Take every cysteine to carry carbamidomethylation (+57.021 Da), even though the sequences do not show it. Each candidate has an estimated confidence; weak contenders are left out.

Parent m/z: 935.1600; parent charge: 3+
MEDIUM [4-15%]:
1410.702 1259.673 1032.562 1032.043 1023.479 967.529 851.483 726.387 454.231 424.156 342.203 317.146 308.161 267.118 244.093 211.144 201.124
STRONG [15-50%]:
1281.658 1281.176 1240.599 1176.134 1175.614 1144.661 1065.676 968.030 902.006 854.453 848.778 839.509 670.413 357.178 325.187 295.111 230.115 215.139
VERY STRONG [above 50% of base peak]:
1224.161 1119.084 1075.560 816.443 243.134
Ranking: {"IENPISSEMTHMRPDLLPGLLAAAAR": "90%"}
Elemental formula: C121H203N35O37S2 | Monoisotopic mass: 2802.4521 Da | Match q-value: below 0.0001 | Source protein: Phenylalanine--tRNA ligase beta subunit (pheT, A1B4B0) | Organism: Paracoccus denitrificans | Measured neutral mass: 2802.458 Da | Order not fixed by the main ion series: I1-E2, H11-D15, P18-R26
Fragment matches:
839.509	y9
1065.676	y11
851.483	y16 2+
902.006	y17 2+
967.529	y18 2+
1032.043	y19 2+
1075.560	y20 2+
1119.084	y21 2+
1175.614	y22 2+
1224.161	y23 2+
1281.176	y24 2+
854.453	y24 3+
243.134	b2
357.178	b3
454.231	b4
215.139	a2
201.124	int IS
211.144	int PI
244.093	int EN
325.187	int NPI
342.203	int DLL
968.030	y18 2+ isotope

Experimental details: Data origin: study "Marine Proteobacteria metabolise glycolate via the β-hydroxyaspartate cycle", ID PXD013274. The sample was prepared from Paracoccus denitrificans PD1222. Conditions of this sample: strain: PD1222; material: cells; time: mid-exponential phase; extract: SDS lysate, tryptic peptides (SP3). The proteins had been digested by trypsin. For these measurements the instrument was Q Exactive.